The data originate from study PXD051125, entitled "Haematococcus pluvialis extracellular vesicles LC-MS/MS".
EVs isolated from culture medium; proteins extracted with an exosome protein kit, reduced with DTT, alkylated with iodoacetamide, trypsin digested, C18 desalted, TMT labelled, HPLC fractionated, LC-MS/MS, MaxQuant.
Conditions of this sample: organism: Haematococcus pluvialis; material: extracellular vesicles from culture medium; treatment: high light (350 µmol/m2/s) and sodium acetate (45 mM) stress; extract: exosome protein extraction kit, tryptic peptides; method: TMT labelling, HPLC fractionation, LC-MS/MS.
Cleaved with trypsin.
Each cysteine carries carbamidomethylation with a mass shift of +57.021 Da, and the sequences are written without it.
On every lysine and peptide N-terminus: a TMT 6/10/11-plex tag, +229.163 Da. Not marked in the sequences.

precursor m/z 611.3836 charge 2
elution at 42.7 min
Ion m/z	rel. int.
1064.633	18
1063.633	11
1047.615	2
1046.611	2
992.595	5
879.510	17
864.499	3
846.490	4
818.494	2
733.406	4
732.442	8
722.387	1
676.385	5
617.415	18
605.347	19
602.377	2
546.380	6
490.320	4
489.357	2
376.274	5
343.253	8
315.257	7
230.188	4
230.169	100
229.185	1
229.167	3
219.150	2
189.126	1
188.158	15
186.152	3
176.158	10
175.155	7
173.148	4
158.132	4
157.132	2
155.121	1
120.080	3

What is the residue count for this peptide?
A total of 7 residues.

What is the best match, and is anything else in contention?
IFDAGLK, 99%

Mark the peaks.
120.080 imm(F)
230.169 tag ion
315.257 a1
343.253 b1
376.274 y1
489.357 y2
490.320 b2
546.380 y3
602.377 precursor-H2O++
605.347 b3
617.415 y4
676.385 b4
732.442 y5
733.406 b5
818.494 a6
846.490 b6
879.510 y6

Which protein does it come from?
Ribosomal protein L10 (HaLaN_07400, A0A699Z8G8, Haematococcus lacustris), residues 143 to 149 (shared; other genes: 1).

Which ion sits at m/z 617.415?
The annotation at m/z 617.415 is y4, which stands for the last 4 residues (AGLK), charge 1+.

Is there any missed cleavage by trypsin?
Missed sites: 0.